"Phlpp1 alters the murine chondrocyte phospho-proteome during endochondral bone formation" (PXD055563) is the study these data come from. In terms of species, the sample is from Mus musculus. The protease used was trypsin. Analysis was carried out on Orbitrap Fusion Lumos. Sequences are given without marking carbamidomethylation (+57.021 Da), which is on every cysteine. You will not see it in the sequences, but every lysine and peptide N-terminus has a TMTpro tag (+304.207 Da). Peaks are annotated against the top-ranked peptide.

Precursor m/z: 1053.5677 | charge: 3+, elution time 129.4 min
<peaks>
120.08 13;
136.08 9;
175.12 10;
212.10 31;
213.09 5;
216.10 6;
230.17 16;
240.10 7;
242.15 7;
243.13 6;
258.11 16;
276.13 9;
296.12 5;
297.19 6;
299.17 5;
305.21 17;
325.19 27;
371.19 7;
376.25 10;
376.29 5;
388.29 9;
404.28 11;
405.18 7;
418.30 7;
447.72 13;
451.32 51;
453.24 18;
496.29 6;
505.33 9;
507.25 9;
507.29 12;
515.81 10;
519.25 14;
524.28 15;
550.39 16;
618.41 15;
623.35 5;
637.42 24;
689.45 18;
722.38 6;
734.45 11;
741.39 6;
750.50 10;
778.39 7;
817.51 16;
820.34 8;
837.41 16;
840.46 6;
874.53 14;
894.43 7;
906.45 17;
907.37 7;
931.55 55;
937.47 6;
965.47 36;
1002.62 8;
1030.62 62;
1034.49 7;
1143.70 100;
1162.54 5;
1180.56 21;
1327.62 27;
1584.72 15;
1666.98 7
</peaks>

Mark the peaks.
451.32 y_1 +K | 550.39 y_2 +V | 637.42 y_3 +S | 750.50 y_4 +L | 376.25 b_1 +A | 507.29 b_2 +M | 722.38 b_4 +SQ | 837.41 b_5 +D | 894.43 b_6 +G | 965.47 b_7 +A | 1180.56 b_9 +SQ | 1327.62 b_10 +F | 1584.72 b_12 +QE | 1034.49 b_8-H2O | 1162.54 b_9-H2O | 937.47 a_7 | 216.10 internal GAS | 371.19 internal LQE | 405.18 internal FQE | 120.08 immonium F | 305.21 intact tag

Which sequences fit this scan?
AMSQDGASQFQEVILQELELSVK (firm, 99%)

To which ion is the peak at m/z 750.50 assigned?
The annotation at m/z 750.50 is y_4, which stands for the last 4 residues (LSVK), charge 1+.

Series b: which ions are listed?
b1, b2, b4, b5, b6, b7, b9, b10 and b12.